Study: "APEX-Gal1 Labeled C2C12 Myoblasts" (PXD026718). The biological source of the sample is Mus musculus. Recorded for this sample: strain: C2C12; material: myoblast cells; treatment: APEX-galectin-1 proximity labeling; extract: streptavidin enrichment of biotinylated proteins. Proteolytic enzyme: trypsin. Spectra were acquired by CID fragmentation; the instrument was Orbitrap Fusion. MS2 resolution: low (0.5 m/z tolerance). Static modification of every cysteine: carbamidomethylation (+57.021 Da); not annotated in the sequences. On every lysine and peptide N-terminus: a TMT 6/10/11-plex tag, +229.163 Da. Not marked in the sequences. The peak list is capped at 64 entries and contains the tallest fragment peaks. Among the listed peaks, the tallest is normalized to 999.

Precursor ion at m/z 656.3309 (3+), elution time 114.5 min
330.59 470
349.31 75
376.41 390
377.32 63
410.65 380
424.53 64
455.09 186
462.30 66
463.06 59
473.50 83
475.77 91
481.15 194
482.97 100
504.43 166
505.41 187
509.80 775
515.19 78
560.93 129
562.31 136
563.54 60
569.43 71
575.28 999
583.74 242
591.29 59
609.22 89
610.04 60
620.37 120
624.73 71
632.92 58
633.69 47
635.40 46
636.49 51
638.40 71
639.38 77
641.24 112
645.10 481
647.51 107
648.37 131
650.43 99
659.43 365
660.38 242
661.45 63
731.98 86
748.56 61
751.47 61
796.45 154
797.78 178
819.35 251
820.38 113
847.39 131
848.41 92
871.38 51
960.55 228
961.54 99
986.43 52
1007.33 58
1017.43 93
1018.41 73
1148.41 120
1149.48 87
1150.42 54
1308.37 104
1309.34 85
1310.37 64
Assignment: GM(+15.99)DQGLLGMCPGEK
Conf.: 99%
Chemical formula: C76[13C]8H141N19[15N]2O26S3
Calculated monoisotopic mass: 1965.9728 Da
Error: -1.0 ppm
Intensity explained: 54%
Bonds covered: 8 of 13
From protein: Peptidyl-prolyl cis-trans isomerase FKBP10 (Fkbp10, Q61576)
Species: Mus musculus
Neutral mass: 1965.971 Da
Order not fixed by the main ion series: G1-L6
Peak labels: y(4)^2+ at 330.59; y(1) at 376.41; y(1) M+1 at 377.32; y(5)^2+ at 410.65; y(6)^2+ at 475.77; b(7)^2+ at 481.15; y(7)^2+ at 504.43; y(2) at 505.41; y(8)^2+ at 560.93; y(3) at 562.31; b(9)^2+ at 575.28; precursor-H2O^3+ at 650.43; y(4) at 659.43; b(12)^2+ at 731.98; b(13)^2+ at 796.45; y(5) at 819.35; y(5) M+1 at 820.38; b(6) at 847.39; b(6) M+1 at 848.41; b(7) at 960.55; b(7) M+1 at 961.54; y(7) at 1007.33; b(8) at 1017.43; b(8) M+1 at 1018.41; b(9) at 1148.41; b(9) M+1 at 1149.48